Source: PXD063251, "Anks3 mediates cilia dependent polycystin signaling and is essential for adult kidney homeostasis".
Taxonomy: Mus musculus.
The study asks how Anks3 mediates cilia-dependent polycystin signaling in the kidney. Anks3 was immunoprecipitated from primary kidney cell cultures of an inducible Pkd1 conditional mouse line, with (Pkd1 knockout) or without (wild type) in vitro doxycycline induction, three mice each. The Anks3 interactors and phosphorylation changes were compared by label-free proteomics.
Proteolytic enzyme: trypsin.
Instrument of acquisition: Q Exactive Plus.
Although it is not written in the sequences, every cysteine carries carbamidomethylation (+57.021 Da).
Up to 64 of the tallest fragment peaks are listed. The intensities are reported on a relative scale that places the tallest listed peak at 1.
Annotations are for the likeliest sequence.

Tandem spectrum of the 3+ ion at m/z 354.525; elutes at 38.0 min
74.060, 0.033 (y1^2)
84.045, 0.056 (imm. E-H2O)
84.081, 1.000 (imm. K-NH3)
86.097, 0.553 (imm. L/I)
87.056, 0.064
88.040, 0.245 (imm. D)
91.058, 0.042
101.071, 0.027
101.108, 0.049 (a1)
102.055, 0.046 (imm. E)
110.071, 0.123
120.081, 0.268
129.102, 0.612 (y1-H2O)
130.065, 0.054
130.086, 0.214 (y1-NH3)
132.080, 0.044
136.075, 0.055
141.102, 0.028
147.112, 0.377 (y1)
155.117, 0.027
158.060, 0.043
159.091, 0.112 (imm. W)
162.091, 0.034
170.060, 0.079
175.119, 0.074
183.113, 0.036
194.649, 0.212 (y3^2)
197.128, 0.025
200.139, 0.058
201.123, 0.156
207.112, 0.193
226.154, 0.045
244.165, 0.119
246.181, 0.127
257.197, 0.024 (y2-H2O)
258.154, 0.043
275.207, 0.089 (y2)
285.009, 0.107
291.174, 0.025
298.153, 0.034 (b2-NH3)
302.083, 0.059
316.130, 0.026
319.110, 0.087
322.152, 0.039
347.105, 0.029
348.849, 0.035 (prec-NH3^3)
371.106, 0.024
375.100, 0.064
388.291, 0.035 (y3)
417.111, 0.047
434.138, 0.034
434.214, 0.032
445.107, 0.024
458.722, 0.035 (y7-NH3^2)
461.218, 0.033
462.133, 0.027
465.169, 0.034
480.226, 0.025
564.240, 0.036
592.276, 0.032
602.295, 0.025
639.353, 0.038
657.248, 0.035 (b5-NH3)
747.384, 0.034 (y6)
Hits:
1. KWEDDLKK | firm
Molecular formula: C48H76N12O15 | Bond coverage: 4 of 7 | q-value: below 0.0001 | Source protein: Protein phosphatase 1 regulatory subunit 12A (Ppp1r12a, Q9DBR7) | Residues: 532-539 | Organism: Mus musculus | Observed mass: 1060.553 Da